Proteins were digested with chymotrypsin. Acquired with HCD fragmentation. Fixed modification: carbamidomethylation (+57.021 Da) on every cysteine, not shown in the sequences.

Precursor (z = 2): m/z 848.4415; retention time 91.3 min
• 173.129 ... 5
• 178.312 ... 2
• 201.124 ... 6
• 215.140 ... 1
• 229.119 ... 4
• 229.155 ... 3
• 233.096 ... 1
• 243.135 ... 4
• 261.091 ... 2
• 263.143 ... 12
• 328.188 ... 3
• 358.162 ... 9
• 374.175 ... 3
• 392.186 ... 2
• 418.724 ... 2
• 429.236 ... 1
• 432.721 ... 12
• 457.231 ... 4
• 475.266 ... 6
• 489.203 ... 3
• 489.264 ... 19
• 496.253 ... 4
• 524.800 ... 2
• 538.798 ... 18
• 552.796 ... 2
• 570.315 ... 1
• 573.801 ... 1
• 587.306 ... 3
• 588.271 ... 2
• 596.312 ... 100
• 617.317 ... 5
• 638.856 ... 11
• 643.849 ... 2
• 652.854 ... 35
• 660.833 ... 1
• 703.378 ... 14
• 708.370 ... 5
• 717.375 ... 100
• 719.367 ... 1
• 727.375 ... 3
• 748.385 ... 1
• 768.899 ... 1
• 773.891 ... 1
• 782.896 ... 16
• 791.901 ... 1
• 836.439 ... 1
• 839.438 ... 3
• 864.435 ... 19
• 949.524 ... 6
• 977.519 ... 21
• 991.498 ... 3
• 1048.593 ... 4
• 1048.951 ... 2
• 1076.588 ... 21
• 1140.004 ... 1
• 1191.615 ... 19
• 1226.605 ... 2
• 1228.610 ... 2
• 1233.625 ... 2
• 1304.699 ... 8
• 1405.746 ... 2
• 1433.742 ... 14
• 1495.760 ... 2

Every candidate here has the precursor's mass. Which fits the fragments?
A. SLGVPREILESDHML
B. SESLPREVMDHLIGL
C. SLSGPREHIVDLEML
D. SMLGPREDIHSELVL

C fits best. How many b and y ions match? 7 for A, 1 for B, 20 for C and 1 for D.

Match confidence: 98%
Interpreted peaks: 173.129 [a2] | 201.124 [b2] | 215.140 [internal LE-CO] | 229.119 [internal DL] | 233.096 [internal EM-CO] | 243.135 [internal LE] | 261.091 [internal EM] | 263.143 [y2] | 328.188 [internal IVD] | 358.162 [internal DLE] | 374.175 [y3-H2O] | 392.186 [y3] | 432.721 [b8 2+] | 457.231 [internal VDLE] | 489.203 [internal DLEM] | 489.264 [b9 2+] | 538.798 [b10 2+] | 587.306 [b11-H2O 2+] | 596.312 [b11 2+] | 643.849 [b12-H2O 2+] | 652.854 [b12 2+] | 708.370 [b13-H2O 2+] | 717.375 [b13 2+] | 719.367 [y6] | 727.375 [b7] | 748.385 [y13 2+] | 773.891 [b14-H2O 2+] | 782.896 [b14 2+] | 836.439 [a8] | 839.438 [p-H2O 2+] | 864.435 [b8] | 949.524 [a9] | 977.519 [b9] | 1048.593 [a10] | 1076.588 [b10] | 1191.615 [b11] | 1304.699 [b12] | 1405.746 [a13] | 1433.742 [b13] | 1495.760 [y13]